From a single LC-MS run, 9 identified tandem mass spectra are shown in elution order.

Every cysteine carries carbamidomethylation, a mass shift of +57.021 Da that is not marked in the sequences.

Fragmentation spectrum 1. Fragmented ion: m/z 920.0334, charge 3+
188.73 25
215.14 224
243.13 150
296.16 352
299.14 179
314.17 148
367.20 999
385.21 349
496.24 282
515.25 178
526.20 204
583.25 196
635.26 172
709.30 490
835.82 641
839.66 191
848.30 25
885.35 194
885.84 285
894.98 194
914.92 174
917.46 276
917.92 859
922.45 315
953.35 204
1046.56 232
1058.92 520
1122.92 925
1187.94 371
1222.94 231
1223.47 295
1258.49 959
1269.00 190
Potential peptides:
1. ELAAEESDGSVKEDDDDDEDSSESGK (0.90)
Precursor error: +1.4 ppm
Bonds covered: 7 of 25
Annotated peaks: 215.14 = a2; 243.13 = b2; 296.16 = b3-H2O; 314.17 = b3; 367.20 = b4-H2O; 385.21 = b4; 496.24 = b5-H2O; 709.30 = y7; 835.82 = y15++; 885.35 = y16++; 1122.92 = y21++; 1258.49 = y24++; 1269.00 = b24-H2O++

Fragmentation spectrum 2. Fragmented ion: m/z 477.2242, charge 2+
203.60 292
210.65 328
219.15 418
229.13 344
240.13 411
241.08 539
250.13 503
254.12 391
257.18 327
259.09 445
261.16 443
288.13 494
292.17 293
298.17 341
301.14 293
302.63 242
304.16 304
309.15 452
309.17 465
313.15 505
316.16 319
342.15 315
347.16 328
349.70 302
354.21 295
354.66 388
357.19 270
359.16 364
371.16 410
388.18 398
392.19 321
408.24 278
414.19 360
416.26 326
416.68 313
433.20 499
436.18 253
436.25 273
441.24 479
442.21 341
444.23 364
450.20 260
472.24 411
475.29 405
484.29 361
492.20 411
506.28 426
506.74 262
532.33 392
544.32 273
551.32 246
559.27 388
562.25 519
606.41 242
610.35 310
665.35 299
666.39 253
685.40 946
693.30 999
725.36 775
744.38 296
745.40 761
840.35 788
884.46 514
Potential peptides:
1. LFMEEER (0.90)
Precursor error: +1.5 ppm
Bonds covered: 5 of 6
Annotated peaks: 261.16 = b2; 304.16 = y2; 392.19 = b3; 433.20 = y3; 562.25 = y4; 840.35 = y6

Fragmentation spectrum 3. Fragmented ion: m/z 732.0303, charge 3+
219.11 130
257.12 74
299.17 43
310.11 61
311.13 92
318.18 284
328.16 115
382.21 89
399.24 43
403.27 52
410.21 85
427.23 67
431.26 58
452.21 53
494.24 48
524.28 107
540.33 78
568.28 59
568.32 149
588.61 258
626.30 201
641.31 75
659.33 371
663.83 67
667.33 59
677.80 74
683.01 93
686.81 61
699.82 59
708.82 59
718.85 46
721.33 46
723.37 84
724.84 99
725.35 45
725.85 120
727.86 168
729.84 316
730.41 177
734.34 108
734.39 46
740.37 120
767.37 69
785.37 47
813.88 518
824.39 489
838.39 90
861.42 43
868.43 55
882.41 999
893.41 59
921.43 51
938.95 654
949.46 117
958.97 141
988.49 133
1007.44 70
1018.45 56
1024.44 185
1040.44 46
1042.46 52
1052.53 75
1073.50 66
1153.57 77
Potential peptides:
1. FAVIHGDQPRPDVSFYSMK (0.99)
Precursor error: +0.6 ppm
Bonds covered: 11 of 18
Annotated peaks: 219.11 = b2; 310.11 = HGD internal; 318.18 = b3; 403.27 = a4; 431.26 = b4; 540.33 = a5; 568.32 = b5; 626.30 = y16+++; 659.33 = y17+++; 663.83 = y11++; 667.33 = b12++; 683.01 = y18+++; 718.85 = y12-H2O++; 727.86 = y12++; 740.37 = b7; 785.37 = y13++; 813.88 = y14++; 861.42 = y7; 868.43 = b8; 882.41 = y15++; 938.95 = y16++; 958.97 = b17++; 988.49 = y17++; 1073.50 = y9

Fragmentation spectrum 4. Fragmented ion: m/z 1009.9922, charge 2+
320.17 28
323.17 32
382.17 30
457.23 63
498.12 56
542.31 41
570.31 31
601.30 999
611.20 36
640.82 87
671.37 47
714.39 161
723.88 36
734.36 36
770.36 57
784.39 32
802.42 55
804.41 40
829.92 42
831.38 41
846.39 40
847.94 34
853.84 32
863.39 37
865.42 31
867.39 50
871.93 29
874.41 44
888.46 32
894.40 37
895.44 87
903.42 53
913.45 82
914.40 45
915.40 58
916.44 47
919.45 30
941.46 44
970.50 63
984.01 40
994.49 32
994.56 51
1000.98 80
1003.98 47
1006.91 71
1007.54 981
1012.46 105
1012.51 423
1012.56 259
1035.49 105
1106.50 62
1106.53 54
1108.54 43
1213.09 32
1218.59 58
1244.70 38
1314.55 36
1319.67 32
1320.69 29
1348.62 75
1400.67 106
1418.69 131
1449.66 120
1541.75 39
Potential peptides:
1. VLEDITNQAM(+15.99)SSLPGGASGR (0.90)
Precursor error: -2.0 ppm
Bonds covered: 8 of 19
Annotated peaks: 457.23 = b4; 542.31 = a5; 570.31 = b5; 601.30 = y7; 671.37 = b6; 714.39 = y8; 784.39 = y9-NH3; 888.46 = y10; 895.44 = b8-H2O; 913.45 = b8; 1000.98 = parent-H2O++; 1035.49 = y11; 1106.53 = y12; 1348.62 = y14; 1400.67 = b13-H2O; 1418.69 = b13; 1449.66 = y15

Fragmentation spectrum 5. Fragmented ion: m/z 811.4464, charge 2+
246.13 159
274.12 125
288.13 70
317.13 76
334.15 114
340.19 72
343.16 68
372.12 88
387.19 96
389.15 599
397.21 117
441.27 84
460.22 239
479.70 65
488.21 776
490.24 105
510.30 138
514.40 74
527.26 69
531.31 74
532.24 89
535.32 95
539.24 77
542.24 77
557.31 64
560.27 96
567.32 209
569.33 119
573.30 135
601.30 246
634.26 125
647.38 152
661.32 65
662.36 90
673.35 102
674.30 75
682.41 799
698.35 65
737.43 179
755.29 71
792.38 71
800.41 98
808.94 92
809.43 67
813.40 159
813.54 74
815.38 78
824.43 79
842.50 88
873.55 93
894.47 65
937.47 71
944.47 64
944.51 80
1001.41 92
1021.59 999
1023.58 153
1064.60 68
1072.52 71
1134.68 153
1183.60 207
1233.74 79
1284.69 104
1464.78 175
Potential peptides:
1. CLDVIPLEPPILDK (0.90)
Precursor error: -0.9 ppm
Bonds covered: 6 of 13
Annotated peaks: 246.13 = a2; 274.12 = b2; 389.15 = b3; 441.27 = LDVI internal; 460.22 = a4; 488.21 = b4; 573.30 = a5; 601.30 = b5; 647.38 = PLEPPI internal; 682.41 = y6; 698.35 = b6; 1021.59 = y9; 1134.68 = y10; 1233.74 = y11

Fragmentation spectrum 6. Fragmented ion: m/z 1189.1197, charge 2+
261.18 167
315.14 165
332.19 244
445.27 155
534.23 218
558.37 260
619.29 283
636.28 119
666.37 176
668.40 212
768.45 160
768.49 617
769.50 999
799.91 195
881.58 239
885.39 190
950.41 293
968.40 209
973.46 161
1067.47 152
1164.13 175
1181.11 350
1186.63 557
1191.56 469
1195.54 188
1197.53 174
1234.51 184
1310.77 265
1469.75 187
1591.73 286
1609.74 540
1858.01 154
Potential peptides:
1. DAGFETM(+15.99)TVVQEATLPIILQGK (0.90)
Precursor error: +0.1 ppm
Bonds covered: 9 of 21
Annotated peaks: 332.19 = y3; 445.27 = y4; 558.37 = y5; 768.49 = y7; 881.58 = y8; 950.41 = b9-H2O; 968.40 = b9; 1067.47 = b10; 1195.54 = b11; 1310.77 = y12; 1591.73 = b15-H2O; 1609.74 = b15; 1858.01 = y17

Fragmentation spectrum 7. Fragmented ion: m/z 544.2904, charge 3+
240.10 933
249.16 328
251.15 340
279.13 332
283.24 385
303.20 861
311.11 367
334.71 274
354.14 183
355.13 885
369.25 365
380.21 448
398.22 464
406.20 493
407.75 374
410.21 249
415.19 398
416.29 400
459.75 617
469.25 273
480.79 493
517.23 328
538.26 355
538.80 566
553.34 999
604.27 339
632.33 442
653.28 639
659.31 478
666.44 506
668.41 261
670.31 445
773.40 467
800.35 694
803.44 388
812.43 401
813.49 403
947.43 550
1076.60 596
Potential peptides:
1. QQDALDFFLHLVGK (0.90)
Precursor error: -1.3 ppm
Bonds covered: 6 of 13
Annotated peaks: 240.10 = b2-NH3; 303.20 = y3; 354.14 = b3-H2O; 355.13 = b3-NH3; 416.29 = y4; 480.79 = y8++; 538.26 = b5-H2O; 553.34 = y5; 653.28 = b6-H2O; 666.44 = y6; 800.35 = b7-H2O; 813.49 = y7; 947.43 = b8-H2O

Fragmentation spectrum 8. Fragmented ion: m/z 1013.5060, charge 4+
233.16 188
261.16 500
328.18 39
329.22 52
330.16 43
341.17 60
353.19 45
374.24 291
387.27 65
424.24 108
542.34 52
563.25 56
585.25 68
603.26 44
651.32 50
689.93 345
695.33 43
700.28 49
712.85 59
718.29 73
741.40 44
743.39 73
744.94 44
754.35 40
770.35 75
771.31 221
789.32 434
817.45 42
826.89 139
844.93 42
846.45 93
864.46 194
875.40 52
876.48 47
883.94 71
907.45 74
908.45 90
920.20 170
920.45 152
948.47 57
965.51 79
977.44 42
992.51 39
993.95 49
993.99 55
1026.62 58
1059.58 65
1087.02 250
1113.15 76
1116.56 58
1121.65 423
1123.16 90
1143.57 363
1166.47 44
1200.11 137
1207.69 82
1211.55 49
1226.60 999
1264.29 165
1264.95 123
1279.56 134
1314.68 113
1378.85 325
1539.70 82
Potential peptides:
1. FLLPASECEYTLDLLLDELQSDQWPVQPGHRPQR (0.90)
Precursor error: +0.1 ppm
Bonds covered: 10 of 33
Annotated peaks: 233.16 = a2; 261.16 = b2; 374.24 = b3; 424.24 = y7++; 542.34 = b5; 743.39 = y12++; 908.45 = y15++; 920.20 = y31++++; 920.45 = y31++++ 13C; 948.47 = y32++++; 1087.02 = y18++; 1143.57 = y19++; 1200.11 = y20++; 1226.60 = y31+++; 1264.29 = y32+++; 1539.70 = b13

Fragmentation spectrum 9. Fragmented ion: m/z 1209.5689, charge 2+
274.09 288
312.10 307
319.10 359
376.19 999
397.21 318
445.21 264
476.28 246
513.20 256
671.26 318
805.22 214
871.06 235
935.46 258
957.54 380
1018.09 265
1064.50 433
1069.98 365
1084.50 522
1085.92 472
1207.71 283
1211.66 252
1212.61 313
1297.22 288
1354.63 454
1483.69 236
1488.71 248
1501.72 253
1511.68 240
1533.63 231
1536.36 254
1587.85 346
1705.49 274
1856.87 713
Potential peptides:
1. FEVWPYLETFTEDVADEISK (0.90)
Precursor error: -3.4 ppm
Bonds covered: 5 of 19
Protein's organism: Arabidopsis thaliana
Annotated peaks: 376.19 = b3; 476.28 = y4; 935.46 = b7; 1064.50 = b8; 1354.63 = y12; 1483.69 = y13; 1856.87 = y16

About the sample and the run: The sample originates from Arabidopsis thaliana. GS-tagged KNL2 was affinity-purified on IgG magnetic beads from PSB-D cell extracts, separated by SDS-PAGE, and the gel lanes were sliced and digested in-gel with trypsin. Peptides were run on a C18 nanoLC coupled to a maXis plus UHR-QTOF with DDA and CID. The sample: extract: IgG bead affinity purification, in-gel tryptic digest. Proteins were proteolysed with trypsin. The mass spectrometer was maXis.